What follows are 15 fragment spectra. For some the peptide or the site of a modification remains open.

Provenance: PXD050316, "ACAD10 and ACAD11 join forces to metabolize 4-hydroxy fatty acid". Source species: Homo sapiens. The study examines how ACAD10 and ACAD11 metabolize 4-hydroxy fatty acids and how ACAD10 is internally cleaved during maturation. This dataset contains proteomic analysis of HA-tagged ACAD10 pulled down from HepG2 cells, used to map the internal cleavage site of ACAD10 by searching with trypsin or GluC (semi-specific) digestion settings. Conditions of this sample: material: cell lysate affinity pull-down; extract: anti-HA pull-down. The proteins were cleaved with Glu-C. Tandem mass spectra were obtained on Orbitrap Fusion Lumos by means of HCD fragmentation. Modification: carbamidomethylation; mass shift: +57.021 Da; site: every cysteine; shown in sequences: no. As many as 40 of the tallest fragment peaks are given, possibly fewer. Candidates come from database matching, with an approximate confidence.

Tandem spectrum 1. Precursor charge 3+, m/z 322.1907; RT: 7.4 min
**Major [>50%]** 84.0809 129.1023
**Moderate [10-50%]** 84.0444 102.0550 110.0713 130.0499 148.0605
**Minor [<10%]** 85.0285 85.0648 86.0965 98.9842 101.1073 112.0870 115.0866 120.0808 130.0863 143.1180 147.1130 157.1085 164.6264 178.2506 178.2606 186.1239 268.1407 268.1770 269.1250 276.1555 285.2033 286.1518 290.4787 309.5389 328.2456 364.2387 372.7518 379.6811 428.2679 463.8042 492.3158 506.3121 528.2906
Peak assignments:
* 148.0605 = y1
* 276.1555 = y2
* 286.1518 = b2
* 130.0499 = y1-H2O
* 268.1407 = b2-H2O
* 269.1250 = b2-NH3
* 102.0550 = a1
* 84.0444 = Imm-E-H2O
* 84.0809 = Imm-K-NH3
* 101.1073 = Imm-K
* 112.0870 = Imm-R-NH3
* 120.0808 = Imm-F
Likeliest peptide: ERFKKKE (0.30); else something else (0.70)

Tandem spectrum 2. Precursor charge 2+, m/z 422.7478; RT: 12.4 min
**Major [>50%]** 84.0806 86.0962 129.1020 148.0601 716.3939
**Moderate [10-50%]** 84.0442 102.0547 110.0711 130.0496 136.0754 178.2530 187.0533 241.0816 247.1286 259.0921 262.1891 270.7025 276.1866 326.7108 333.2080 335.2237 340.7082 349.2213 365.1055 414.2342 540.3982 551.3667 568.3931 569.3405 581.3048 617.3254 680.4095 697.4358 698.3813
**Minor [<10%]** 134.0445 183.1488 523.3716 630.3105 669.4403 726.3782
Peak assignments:
* 148.0601 = y1
* 617.3254 = y5
* 716.3939 = y6
* 568.3931 = b5
* 697.4358 = b6
* 349.2213 = b6 2+
* 130.0496 = y1-H2O
* 259.0921 = y2-H2O
* 698.3813 = y6-H2O
* 551.3667 = b5-NH3
* 276.1866 = b5-NH3 2+
* 680.4095 = b6-NH3
* 340.7082 = b6-NH3 2+
* 540.3982 = a5
* 669.4403 = a6
* 414.2342 = precursor-NH3 2+
* 84.0442 = Imm-E-H2O
* 84.0806 = Imm-K-NH3
* 86.0962 = Imm-L/I
* 102.0547 = Imm-E
Likeliest peptide: KVRALEE (0.85); else something else (0.15)
Molecular formula: C36H65N11O12
Precursor mass error: -0.4 ppm

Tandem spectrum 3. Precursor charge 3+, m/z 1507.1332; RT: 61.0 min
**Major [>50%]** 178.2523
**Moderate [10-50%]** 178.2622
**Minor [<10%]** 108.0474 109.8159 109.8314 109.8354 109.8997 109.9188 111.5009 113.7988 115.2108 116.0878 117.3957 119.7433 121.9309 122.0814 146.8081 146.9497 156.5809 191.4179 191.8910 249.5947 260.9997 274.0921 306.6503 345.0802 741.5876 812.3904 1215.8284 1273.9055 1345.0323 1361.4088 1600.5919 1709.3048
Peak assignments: none made
Likeliest peptide: unassigned

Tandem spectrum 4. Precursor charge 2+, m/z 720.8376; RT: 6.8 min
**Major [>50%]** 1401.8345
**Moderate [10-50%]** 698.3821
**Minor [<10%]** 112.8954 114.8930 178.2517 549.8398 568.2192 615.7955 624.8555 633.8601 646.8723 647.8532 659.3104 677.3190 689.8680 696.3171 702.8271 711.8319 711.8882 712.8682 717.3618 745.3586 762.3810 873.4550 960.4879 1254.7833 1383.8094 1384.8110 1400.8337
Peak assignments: none made
Likeliest peptide: no confident match

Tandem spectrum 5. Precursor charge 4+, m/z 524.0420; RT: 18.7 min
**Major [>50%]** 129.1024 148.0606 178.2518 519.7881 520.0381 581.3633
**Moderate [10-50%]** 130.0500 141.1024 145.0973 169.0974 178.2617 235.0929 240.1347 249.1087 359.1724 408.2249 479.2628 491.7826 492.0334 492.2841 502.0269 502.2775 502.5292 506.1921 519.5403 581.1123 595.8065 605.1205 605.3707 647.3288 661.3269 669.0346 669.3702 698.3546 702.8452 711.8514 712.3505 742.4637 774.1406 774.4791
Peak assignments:
* 148.0606 = y1
* 169.0974 = b2
* 130.0500 = y1-H2O
* 669.3702 = y12-H2O 2+
* 141.1024 = a2
* 519.5403 = precursor-H2O 4+
* 519.7881 = precursor-NH3 4+
* 520.0381 = precursor-NH3 4+ iso1
Likeliest peptide: APVRRSAKWRPGGIEARGE (0.40); else something else (0.60)

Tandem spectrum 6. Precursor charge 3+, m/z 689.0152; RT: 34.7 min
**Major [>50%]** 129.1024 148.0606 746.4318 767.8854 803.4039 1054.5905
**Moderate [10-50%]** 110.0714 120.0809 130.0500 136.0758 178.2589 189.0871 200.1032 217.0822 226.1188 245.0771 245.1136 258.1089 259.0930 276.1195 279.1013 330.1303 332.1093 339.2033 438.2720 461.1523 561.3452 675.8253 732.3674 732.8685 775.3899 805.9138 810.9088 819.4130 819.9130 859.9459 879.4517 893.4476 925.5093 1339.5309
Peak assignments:
* 148.0606 = y1
* 276.1195 = y2
* 675.8253 = b12 2+
* 732.3674 = b13 2+
* 767.8854 = b14 2+
* 803.4039 = b15 2+
* 859.9459 = b16 2+
* 130.0500 = y1-H2O
* 258.1089 = y2-H2O
* 259.0930 = y2-NH3
* 330.1303 = y3-NH3
* 110.0714 = Imm-H
* 732.8685 = b13 2+ iso1
Likeliest peptide: SDLAAHQDRVEQIAAIAQE (0.90)
Molecular formula: C86H141N27O32
Precursor mass error: +0.1 ppm

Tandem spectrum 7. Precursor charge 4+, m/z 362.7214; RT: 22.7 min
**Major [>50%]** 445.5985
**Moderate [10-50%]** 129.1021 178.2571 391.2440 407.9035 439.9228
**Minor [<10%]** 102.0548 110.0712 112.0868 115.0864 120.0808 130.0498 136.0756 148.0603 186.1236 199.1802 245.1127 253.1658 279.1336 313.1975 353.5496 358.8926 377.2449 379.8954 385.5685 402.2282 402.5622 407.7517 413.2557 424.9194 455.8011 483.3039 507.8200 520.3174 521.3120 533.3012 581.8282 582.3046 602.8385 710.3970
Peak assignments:
* 279.1336 = y2
* 582.3046 = y4
* 710.3970 = y5
* 533.3012 = y8 2+
* 407.9035 = y9 3+
* 445.5985 = y10 3+
* 602.8385 = y9-NH3 2+
* 199.1802 = a2
* 112.0868 = Imm-R-NH3
* 120.0808 = Imm-F
* 136.0756 = Imm-Y
Likeliest peptide: LLRAQRKFRPY (0.95)
Molecular formula: C67H110N22O14
Precursor mass error: -0.5 ppm

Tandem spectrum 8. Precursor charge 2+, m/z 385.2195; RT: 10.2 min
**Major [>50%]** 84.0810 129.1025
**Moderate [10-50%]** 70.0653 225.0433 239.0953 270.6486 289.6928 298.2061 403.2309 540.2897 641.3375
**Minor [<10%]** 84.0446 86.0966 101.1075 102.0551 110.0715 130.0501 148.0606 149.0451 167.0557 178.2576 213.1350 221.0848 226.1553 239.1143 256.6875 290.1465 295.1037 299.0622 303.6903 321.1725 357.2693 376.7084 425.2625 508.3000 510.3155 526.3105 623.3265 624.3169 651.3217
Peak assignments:
* 403.2309 = y4
* 540.2897 = y5
* 270.6486 = y5 2+
* 641.3375 = y6
* 321.1725 = y6 2+
* 623.3265 = y6-H2O
* 624.3169 = y6-NH3
* 101.1075 = a1
* 376.7084 = precursor-NH3 2+
* 84.0810 = Imm-K-NH3
* 110.0715 = Imm-H
Likeliest peptide: KTHKANA (0.45); else something else (0.55)

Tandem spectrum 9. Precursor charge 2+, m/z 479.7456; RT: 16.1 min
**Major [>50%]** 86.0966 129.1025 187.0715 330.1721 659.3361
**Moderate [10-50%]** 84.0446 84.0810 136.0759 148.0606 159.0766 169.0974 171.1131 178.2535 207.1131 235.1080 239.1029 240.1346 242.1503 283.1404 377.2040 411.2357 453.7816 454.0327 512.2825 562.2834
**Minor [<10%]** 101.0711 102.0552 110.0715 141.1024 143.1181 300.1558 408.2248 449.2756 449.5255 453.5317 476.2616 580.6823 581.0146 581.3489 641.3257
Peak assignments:
* 148.0606 = y1
* 377.2040 = y3
* 562.2834 = y5
* 659.3361 = y6
* 330.1721 = y6 2+
* 187.0715 = b2
* 300.1558 = b3
* 641.3257 = y6-H2O
* 159.0766 = a2
* 283.1404 = internal PGQ
* 411.2357 = internal PGQK
* 512.2825 = internal PGQKT
* 84.0446 = Imm-E-H2O
* 84.0810 = Imm-K-NH3
* 86.0966 = Imm-L/I
* 101.0711 = Imm-Q
* 102.0552 = Imm-E
Likeliest peptide: DALPGQKTE (0.90)
Molecular formula: C40H67N11O16
Precursor mass error: -0.1 ppm
Species: Homo sapiens

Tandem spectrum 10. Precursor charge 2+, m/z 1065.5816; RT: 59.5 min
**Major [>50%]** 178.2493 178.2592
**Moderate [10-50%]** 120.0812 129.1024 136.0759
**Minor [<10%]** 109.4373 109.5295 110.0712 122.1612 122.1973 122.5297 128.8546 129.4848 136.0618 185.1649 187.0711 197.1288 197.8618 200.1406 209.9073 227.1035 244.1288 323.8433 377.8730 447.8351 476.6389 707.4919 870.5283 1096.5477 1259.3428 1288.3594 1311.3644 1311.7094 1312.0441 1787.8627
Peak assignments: none made
Likeliest peptide: none found

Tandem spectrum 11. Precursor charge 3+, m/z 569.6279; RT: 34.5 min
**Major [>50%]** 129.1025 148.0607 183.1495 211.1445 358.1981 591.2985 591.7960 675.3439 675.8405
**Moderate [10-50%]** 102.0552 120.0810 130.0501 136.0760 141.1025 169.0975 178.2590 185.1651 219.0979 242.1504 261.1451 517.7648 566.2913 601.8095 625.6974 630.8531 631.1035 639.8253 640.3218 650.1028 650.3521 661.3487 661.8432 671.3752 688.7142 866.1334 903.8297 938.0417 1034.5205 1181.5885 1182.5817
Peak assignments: none made
Likeliest peptide: unidentified

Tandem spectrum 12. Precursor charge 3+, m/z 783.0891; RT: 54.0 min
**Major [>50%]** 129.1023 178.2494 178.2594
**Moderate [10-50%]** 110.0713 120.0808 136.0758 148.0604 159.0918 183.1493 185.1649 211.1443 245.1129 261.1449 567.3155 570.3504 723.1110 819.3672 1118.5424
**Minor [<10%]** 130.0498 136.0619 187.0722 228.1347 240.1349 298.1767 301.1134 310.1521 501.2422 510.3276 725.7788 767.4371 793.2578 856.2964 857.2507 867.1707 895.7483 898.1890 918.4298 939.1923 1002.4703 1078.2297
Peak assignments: none made
Likeliest peptide: unidentified

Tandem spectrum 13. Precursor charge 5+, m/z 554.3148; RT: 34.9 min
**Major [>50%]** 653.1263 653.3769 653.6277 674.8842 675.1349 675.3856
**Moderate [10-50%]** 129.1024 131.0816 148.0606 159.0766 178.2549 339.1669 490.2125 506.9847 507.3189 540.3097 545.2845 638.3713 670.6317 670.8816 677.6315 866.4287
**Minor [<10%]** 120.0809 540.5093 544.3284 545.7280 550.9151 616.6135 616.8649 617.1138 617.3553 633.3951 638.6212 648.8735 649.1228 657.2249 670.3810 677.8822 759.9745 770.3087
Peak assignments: none made
Likeliest peptide: not identified

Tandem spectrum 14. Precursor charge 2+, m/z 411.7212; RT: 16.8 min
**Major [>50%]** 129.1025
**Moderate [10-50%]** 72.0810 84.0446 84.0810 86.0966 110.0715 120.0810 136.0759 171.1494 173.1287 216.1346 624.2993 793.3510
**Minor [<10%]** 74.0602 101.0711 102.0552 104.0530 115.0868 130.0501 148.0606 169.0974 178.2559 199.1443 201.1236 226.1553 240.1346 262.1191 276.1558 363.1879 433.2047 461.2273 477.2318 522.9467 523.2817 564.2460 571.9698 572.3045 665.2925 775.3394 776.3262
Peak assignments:
* 148.0606 = y1
* 276.1558 = y2
* 363.1879 = y3
* 477.2318 = y4
* 624.2993 = y5
* 199.1443 = b2
* 130.0501 = y1-H2O
* 171.1494 = a2
* 72.0810 = Imm-V
* 84.0446 = Imm-E-H2O
* 84.0810 = Imm-K-NH3
* 102.0552 = Imm-E
* 120.0810 = Imm-F
Likeliest peptide: VVFNSKE (0.95)
Molecular formula: C37H59N9O12
Precursor mass error: -0.6 ppm
Species: Homo sapiens

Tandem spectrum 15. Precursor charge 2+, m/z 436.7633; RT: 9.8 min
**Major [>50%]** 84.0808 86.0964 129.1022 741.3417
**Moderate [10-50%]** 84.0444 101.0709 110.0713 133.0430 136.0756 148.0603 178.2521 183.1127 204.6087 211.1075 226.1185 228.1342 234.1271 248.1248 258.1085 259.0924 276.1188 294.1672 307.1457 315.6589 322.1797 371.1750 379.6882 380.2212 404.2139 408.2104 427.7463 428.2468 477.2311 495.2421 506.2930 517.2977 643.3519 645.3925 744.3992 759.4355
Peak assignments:
* 148.0603 = y1
* 276.1188 = y2
* 404.2139 = y3
* 517.2977 = y4
* 645.3925 = y5
* 759.4355 = y6
* 380.2212 = y6 2+
* 228.1342 = b2
* 258.1085 = y2-H2O
* 259.0924 = y2-NH3
* 211.1075 = b2-NH3
* 428.2468 = precursor-NH3 2+
* 84.0444 = Imm-E-H2O
* 84.0808 = Imm-K-NH3
* 86.0964 = Imm-L/I
* 101.0709 = Imm-Q
Likeliest peptide: LNKLKQE (0.98)
Molecular formula: C38H69N11O12
Precursor mass error: -0.8 ppm
Species: Homo sapiens